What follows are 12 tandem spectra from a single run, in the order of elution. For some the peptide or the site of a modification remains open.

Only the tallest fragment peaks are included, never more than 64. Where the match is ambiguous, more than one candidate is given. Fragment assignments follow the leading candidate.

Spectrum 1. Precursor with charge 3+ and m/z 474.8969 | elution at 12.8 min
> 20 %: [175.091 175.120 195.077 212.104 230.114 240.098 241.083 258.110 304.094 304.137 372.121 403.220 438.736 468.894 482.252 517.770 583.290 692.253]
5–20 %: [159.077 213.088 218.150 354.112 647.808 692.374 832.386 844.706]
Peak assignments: no assignments
Sequences that fit: not identified

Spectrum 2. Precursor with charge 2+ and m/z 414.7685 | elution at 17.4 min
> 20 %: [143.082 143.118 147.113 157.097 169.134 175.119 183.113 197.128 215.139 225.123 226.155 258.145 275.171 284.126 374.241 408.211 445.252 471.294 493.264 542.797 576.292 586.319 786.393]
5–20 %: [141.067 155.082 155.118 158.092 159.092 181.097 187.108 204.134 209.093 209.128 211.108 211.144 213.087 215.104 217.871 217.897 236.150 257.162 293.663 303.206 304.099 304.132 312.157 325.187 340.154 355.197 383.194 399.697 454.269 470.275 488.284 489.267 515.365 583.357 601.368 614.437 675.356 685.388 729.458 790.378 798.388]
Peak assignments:
y1	147.11
y2-NH3	187.11
y2	204.13
b2-NH3	211.14
y4	374.24
y5	488.28
y6	601.37
y7	729.46
Sequences that fit:
1) VKLNIGGK | 90%
Bonds covered: 6 of 7 | Source protein: Gasdermin E (GSDME, E1BFC3)

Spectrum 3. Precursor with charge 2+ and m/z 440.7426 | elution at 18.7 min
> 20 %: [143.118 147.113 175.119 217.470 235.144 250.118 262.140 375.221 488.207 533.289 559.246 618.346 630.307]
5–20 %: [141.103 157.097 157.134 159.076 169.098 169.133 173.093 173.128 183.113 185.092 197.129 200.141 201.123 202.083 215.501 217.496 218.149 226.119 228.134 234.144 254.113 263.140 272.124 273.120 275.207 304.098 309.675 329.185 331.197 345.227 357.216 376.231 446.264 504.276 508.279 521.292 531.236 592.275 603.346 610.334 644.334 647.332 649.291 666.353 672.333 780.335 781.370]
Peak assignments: no assignments
Sequences that fit: no peptide assigned

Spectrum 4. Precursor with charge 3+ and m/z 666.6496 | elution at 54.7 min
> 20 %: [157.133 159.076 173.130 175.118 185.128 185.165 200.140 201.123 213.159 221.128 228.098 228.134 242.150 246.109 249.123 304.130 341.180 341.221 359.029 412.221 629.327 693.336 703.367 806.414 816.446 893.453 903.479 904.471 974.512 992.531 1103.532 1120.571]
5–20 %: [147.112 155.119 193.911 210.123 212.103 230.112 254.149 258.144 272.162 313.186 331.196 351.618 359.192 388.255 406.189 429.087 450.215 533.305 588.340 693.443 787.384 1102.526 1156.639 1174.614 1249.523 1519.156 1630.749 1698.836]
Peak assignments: no assignments
Sequences that fit: none found
Part of the spectrum fits: LVQVSIC[Carbamidomethyl]SSLAR, 2+, precursor 666.87. Ions: y1 175.12, b2 213.16, b3 341.22, y5 533.31, y6 693.34, y7 806.41, y8 893.45, y10 1120.57

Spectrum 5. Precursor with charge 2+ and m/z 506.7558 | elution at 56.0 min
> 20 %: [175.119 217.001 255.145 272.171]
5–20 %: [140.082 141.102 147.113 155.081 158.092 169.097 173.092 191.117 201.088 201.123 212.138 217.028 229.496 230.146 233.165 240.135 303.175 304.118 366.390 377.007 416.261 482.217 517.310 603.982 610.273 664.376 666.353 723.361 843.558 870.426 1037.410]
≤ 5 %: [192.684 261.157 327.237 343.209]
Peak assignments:
y1-NH3	158.09
y1	175.12
y3	482.22
y4	610.27
y5	723.36
y6	870.43
Sequences that fit:
1) AAFLQFC[Carbamidomethyl]R | 90%
Bonds covered: 5 of 7 | Source protein: Nuclear pore complex protein Nup133 (NUP133, F1MM55)

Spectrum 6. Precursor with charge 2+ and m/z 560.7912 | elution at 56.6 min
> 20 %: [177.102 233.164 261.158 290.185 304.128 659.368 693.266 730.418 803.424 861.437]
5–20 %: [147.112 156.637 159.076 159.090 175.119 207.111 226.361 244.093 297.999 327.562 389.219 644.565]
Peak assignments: no assignments
Sequences that fit: unidentified

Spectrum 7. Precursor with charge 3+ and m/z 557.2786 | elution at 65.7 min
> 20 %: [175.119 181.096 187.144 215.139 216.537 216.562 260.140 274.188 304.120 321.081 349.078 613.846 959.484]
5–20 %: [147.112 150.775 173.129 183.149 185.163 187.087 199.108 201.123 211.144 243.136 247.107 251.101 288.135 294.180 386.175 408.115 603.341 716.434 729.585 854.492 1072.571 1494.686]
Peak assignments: no assignments
Sequences that fit: none found

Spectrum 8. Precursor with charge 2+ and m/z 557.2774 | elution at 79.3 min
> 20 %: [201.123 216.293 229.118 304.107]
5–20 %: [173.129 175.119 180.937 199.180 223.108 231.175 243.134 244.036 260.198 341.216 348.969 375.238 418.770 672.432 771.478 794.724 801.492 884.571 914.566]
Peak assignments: no assignments
Sequences that fit: unassigned

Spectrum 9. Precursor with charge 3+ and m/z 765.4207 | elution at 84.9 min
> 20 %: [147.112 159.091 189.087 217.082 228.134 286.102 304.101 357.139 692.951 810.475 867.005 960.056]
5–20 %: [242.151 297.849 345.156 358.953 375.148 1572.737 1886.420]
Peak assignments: no assignments
Sequences that fit: unidentified

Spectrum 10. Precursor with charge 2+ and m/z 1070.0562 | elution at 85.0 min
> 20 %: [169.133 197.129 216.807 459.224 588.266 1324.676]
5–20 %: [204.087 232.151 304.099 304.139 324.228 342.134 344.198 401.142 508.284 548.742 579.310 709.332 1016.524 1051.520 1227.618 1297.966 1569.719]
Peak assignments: no assignments
Sequences that fit: unassigned

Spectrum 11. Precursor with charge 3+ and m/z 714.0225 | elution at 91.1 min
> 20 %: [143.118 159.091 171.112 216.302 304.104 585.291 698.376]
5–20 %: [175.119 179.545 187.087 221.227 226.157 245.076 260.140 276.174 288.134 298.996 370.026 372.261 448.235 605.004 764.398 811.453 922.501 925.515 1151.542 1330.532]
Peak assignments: no assignments
Sequences that fit: unassigned

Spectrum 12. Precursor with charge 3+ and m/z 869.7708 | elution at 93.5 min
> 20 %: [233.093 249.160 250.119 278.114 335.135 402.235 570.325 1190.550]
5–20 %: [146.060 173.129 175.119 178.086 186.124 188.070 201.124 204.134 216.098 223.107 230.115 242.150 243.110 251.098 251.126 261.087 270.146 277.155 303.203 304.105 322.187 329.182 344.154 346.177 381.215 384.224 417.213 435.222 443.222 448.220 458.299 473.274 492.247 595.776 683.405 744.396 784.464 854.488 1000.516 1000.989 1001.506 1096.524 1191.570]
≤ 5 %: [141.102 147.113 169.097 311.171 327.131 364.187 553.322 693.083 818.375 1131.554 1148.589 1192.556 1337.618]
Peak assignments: no assignments
Sequences that fit: no reliable match

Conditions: Organism: Bos taurus. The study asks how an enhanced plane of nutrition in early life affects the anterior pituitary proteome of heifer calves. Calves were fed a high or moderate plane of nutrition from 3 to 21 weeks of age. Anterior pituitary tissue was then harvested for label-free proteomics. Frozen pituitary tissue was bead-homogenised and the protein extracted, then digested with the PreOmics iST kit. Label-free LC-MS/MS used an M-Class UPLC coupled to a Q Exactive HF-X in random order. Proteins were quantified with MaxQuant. Recorded for this sample: material: anterior pituitary; time: 21 weeks of age. Protease: trypsin. Precursors were fragmented using HCD.